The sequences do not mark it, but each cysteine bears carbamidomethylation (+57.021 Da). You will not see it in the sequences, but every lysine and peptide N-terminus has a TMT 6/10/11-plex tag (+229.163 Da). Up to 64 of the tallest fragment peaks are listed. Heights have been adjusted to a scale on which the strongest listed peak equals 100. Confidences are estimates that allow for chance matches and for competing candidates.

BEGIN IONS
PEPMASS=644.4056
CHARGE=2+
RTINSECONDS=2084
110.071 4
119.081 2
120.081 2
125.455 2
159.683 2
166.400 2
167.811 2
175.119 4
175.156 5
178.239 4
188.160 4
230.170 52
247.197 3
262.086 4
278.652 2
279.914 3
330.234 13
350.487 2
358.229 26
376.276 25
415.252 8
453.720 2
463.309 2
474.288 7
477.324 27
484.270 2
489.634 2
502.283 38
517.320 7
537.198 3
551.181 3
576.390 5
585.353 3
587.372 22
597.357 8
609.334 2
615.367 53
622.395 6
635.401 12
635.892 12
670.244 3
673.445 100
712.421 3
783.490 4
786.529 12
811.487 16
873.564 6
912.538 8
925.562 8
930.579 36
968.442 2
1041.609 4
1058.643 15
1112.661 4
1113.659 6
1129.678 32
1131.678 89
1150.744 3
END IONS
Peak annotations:
376.276 → y1
477.324 → y2
576.390 → y3
673.445 → y4
786.529 → y5
873.564 → y6
930.579 → y7
358.229 → b1
415.252 → b2
502.283 → b3
615.367 → b4
712.421 → b5
811.487 → b6
912.538 → b7
484.270 → b3-H2O
597.357 → b4-H2O
330.234 → a1
474.288 → a3
587.372 → a4
783.490 → a6
635.401 → p-H2O^2+
635.892 → p-NH3^2+
230.170 → whole tag
Proposed peptides:
- QGSLPVTK - 99%
Modifications: only the fixed ones
Molecular formula: C52[13C]8H104N12[15N]2O16
Theoretical neutral mass: 1286.7964 Da
Backbone bonds with an ion: 7 of 7
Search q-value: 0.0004
Source protein: PID domain-containing protein (DAB2, A0ABI8A4X8)
Protein's organism: Felis catus

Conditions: The sample analysed here came from Felis catus. Conditions of this sample: material: kidney medulla. Protease: trypsin. Acquired on Orbitrap Fusion Lumos.